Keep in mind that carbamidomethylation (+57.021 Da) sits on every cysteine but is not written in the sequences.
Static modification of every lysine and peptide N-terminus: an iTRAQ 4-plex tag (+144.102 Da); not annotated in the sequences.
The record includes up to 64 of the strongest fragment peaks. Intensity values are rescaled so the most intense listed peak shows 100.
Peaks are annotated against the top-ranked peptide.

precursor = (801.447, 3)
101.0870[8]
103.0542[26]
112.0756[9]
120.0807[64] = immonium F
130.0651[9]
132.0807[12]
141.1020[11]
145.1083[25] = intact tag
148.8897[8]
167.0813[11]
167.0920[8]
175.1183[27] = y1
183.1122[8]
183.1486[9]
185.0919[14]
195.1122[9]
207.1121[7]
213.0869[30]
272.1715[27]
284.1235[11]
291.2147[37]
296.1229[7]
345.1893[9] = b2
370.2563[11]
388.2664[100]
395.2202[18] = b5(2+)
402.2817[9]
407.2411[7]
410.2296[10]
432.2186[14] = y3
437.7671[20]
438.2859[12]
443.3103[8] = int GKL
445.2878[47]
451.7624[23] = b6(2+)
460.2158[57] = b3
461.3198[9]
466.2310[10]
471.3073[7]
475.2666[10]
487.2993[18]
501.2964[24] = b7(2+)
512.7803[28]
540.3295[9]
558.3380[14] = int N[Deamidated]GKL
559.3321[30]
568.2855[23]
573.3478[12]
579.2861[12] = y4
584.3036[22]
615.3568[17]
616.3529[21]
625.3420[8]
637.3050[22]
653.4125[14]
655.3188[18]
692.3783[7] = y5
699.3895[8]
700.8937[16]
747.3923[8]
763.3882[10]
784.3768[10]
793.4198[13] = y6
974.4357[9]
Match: AEN[Deamidated]GKLVINGNPITIFQER (almost certain, 99%)
Chemical formula: C101[13C]6H176N28[15N]2O32
Share of listed intensity explained: 28%
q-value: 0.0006
Source protein: Glyceraldehyde-3-phosphate dehydrogenase (GAPDH, P04406)
Residues: 62-80
Taxon: Homo sapiens
Neutral mass: 2401.319 Da

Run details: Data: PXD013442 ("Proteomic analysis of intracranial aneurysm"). Organism of origin: Homo sapiens. Sample conditions: material: brain vessel tissue; groups in itraq mix: control and three intracranial aneurysm subgroups (pooled). Protease for the digest: trypsin. How were the spectra acquired? On LTQ Orbitrap, using HCD.